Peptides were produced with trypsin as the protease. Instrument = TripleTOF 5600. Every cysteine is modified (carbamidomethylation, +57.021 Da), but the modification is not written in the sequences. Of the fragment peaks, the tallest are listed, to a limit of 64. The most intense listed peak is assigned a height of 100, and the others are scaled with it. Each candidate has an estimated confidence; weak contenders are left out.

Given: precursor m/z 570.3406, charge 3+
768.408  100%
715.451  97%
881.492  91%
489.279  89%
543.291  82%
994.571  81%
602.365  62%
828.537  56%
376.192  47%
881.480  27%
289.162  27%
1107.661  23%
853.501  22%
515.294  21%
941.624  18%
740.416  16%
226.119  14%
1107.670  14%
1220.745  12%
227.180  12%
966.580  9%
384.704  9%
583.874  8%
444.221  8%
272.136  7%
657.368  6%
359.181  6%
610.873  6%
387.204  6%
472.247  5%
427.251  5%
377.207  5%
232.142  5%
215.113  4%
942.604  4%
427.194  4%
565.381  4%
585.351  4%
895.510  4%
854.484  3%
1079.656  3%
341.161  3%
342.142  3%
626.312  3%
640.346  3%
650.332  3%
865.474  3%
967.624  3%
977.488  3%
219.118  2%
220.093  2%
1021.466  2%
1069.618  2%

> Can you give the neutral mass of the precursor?
Applying (m/z − 1.00728) × 3 yields 1708.000 Da.

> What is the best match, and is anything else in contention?
RTEGVPQLLILLSGGR 99%

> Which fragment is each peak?
y2-NH3+ = 215.113, internal PQ = 226.119, y2+ = 232.142, y3-NH3+ = 272.136, y3+ = 289.162, y4+ = 376.192, b7++ = 384.704, b3+ = 387.204, b4-NH3+ = 427.194, b4+ = 444.221, y5-NH3+ = 472.247, y5+ = 489.279, a5+ = 515.294, b5+ = 543.291, y11++ = 583.874, y6-NH3+ = 585.351, y6+ = 602.365, b11++ = 610.873, b6+ = 640.346, y7+ = 715.451, b7+ = 768.408, y8+ = 828.537, b8+ = 881.480, y9+ = 941.624, a9+ = 966.580, b9+ = 994.571, b10+ = 1107.661, b11+ = 1220.745

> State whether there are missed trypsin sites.
1, on the C-terminal side of R1.